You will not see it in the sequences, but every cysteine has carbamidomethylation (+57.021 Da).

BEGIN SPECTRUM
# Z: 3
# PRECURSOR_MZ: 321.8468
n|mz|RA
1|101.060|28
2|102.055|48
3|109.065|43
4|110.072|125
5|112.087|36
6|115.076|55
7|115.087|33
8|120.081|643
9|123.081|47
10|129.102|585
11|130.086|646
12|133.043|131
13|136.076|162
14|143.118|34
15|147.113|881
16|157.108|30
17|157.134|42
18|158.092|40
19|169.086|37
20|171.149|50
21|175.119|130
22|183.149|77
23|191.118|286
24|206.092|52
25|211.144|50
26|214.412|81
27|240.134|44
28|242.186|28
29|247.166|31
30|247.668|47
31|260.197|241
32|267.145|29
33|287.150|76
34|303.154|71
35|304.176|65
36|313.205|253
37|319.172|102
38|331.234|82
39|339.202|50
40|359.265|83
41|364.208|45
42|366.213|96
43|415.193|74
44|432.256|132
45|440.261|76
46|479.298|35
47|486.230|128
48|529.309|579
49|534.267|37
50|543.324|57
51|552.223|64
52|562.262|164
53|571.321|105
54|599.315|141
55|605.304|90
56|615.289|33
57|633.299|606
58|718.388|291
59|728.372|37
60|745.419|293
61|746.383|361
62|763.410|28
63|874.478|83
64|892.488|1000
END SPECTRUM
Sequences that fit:
1. AFREEAIK (very high)
Modifications: none | Elemental formula: C43H70N12O13 | Calculated monoisotopic mass: 962.5185 Da | Explained intensity: 60% | Bonds covered: 5 of 7 | From protein: X-ray repair cross-complementing protein 5 (XRCC5, P13010) | Residues: 641-648 | Neutral mass: 962.519 Da | Residues the ladder does not order: R3-E5
Marked peaks: y1 +K 147.113 | y2 +I 260.197 | y3 +A 331.234 | y6 +REE 745.419 | y7 +F 892.488 | b5 633.299 | y1-H2O 129.102 | y1-NH3 130.086 | y2-H2O 242.186 | y6-H2O++ 364.208 | y7-H2O 874.478 | b5-H2O 615.289 | a2 191.118 | a5 605.304 | int FR 304.176 | int REE 415.193 | int REEA 486.230 | int FREE 562.262 | Imm-E 102.055 | Imm-R-NH3 112.087 | Imm-F 120.081

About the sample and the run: In terms of species, the sample is from Homo sapiens. Recorded for this sample: strain: U2OS; material: cell lysate pull-down (bound fraction); extract: nanotrap immunoprecipitation. Digestion: trypsin. Analysis was carried out on Q Exactive HF. Where isotope peaks gave a fragment's charge, it was converted to its singly charged m/z.